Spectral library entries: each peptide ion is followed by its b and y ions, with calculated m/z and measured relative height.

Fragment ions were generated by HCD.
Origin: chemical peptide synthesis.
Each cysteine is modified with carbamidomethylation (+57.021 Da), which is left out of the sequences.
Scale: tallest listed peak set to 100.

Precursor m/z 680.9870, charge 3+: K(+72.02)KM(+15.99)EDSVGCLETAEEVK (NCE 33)
147.113 (rel. 22) y1
246.181 (rel. 24) y2
303.152 (rel. 3) b4++
329.218 (rel. 8) b2
360.665 (rel. 8) b5++
375.224 (rel. 16) y3
404.181 (rel. 19) b6++
453.715 (rel. 5) b7++
459.743 (rel. 3) y8++
476.254 (rel. 7) b3
482.226 (rel. 7) b8++
504.266 (rel. 22) y4
568.269 (rel. 4) y10++
575.304 (rel. 31) y5
605.296 (rel. 10) b4
676.351 (rel. 86) y6
720.323 (rel. 21) b5
805.394 (rel. 100) y7
807.355 (rel. 61) b6
906.424 (rel. 36) b7
918.478 (rel. 69) y8
963.445 (rel. 29) b8
1135.530 (rel. 23) y10

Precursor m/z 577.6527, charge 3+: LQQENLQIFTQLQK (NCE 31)
138.089 (rel. 6) y2++
147.113 (rel. 34) y1
242.150 (rel. 85) b2
258.661 (rel. 3) y4++
275.171 (rel. 10) y2
370.208 (rel. 24) b3
382.719 (rel. 11) y6++
388.255 (rel. 27) y3
439.261 (rel. 1) y7++
499.251 (rel. 34) b4
516.314 (rel. 15) y4
613.294 (rel. 56) b5
617.362 (rel. 52) y5
726.378 (rel. 41) b6
745.404 (rel. 1) y12++
764.430 (rel. 100) y6
854.437 (rel. 14) b7
877.514 (rel. 51) y7
967.521 (rel. 6) b8
1005.573 (rel. 7) y8
1232.700 (rel. 1) y10
1456.779 (rel. 1) b12

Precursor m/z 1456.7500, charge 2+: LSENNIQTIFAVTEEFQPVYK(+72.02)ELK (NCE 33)
147.113 (rel. 4) y1
201.123 (rel. 5) b2
260.197 (rel. 6) y2
330.166 (rel. 9) b3
389.239 (rel. 7) y3
558.252 (rel. 28) b5
589.356 (rel. 23) y4
671.336 (rel. 25) b6
752.419 (rel. 35) y5
799.394 (rel. 5) b7
900.442 (rel. 3) b8
948.540 (rel. 100) y7
1076.599 (rel. 7) y8
1223.667 (rel. 12) y9
1352.710 (rel. 10) y10
1481.752 (rel. 8) y11
1582.800 (rel. 23) y12
1681.868 (rel. 8) y13
1752.905 (rel. 10) y14
1899.974 (rel. 8) y15

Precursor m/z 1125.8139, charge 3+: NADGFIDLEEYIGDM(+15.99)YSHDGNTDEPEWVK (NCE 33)
147.113 (rel. 28) y1
186.087 (rel. 52) b2
246.181 (rel. 44) y2
358.136 (rel. 37) b4
432.261 (rel. 58) y3
505.204 (rel. 35) b5
658.356 (rel. 100) y5
787.398 (rel. 30) y6
1174.537 (rel. 33) y10
1426.623 (rel. 37) y12

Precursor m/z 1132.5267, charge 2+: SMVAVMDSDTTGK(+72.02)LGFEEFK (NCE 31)
147.113 (rel. 13) y1
219.080 (rel. 23) b2
294.181 (rel. 13) y2
318.148 (rel. 44) b3
389.185 (rel. 100) b4
423.224 (rel. 5) y3
488.254 (rel. 29) b5
552.266 (rel. 4) y4
619.294 (rel. 1) b6
698.310 (rel. 2) b13++
699.335 (rel. 16) y5
722.354 (rel. 3) y12++
734.321 (rel. 2) b7
754.852 (rel. 6) b14++
821.353 (rel. 1) b8
823.383 (rel. 4) y14++
869.440 (rel. 39) y7
1023.490 (rel. 14) y18++
1126.578 (rel. 14) y9
1227.626 (rel. 4) y10
1328.673 (rel. 27) y11
1443.700 (rel. 1) y12
1530.732 (rel. 2) y13
1645.759 (rel. 5) y14
1776.800 (rel. 2) y15
1875.868 (rel. 6) y16
1946.905 (rel. 5) y17

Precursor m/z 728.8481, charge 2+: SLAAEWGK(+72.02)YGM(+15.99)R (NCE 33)
175.119 (rel. 28) y1
201.123 (rel. 100) b2
272.160 (rel. 75) b3
322.154 (rel. 5) y2
343.198 (rel. 19) b4
379.176 (rel. 26) y3
400.192 (rel. 2) y6++
472.240 (rel. 9) b5
493.232 (rel. 8) y7++
542.239 (rel. 32) y4
593.271 (rel. 2) y9++
658.320 (rel. 2) b6
715.341 (rel. 4) b7
742.355 (rel. 14) y5
799.377 (rel. 83) y6
985.456 (rel. 70) y7
1114.499 (rel. 41) y8
1185.536 (rel. 28) y9
1256.573 (rel. 24) y10